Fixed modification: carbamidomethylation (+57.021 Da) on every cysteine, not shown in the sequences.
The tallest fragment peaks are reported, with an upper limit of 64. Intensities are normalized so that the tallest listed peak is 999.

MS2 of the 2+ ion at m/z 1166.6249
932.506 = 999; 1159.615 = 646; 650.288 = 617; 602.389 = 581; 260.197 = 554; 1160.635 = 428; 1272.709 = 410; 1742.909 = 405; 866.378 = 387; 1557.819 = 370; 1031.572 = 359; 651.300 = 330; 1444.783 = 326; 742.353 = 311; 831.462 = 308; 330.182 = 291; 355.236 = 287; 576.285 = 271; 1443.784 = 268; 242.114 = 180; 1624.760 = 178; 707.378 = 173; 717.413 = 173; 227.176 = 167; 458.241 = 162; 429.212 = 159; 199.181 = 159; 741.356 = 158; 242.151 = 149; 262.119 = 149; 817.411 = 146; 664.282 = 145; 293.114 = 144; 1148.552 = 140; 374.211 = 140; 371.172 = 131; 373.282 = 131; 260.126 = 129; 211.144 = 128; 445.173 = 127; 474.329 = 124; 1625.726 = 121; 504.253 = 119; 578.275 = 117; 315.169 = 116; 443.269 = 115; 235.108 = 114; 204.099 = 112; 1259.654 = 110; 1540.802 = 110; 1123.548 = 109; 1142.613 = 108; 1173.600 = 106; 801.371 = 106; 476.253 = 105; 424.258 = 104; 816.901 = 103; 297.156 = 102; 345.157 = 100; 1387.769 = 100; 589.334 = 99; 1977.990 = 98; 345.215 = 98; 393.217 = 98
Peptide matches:
- ILQSFGQNGNIQVTNDGATILK selected as M+1 (prob. 0.85)
- another sequence or form (prob. 0.15)
Modifications: none
Formula: C101H167N29O34
Monoisotopic mass: 2330.2230 Da
Intensity explained: 48%
Residues whose order the peaks leave open: S4-F5, G6-Q7, G9-N10, I11-Q12, G17-A18, L21-K22
Matched peaks:
199.18  a2
227.18  b2
235.11  SF internal
242.15  LQ internal
260.20  y2
297.16  VTN-H2O internal
315.17  VTN internal
355.24  b3
373.28  y3
424.26  b4-H2O
474.33  y4
476.25  LQSF internal
589.33  b5
602.39  y6
717.41  y7
831.46  y8
932.51  y9
1031.57  y10
1142.61  y11-NH3
1272.71  y12
1443.78  y14
1444.78  y14+i
1540.80  y15-NH3
1557.82  y15
1742.91  y17

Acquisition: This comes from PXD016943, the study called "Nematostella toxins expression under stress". The sample was taken from Nematostella vectensis. Recorded for this sample: material: whole polyps (3 females pooled); strain: North Carolina population; treatment: control (20 °C, normal conditions). Peptides were produced with trypsin as the protease. The spectra come from Q Exactive, and fragmentation was by HCD.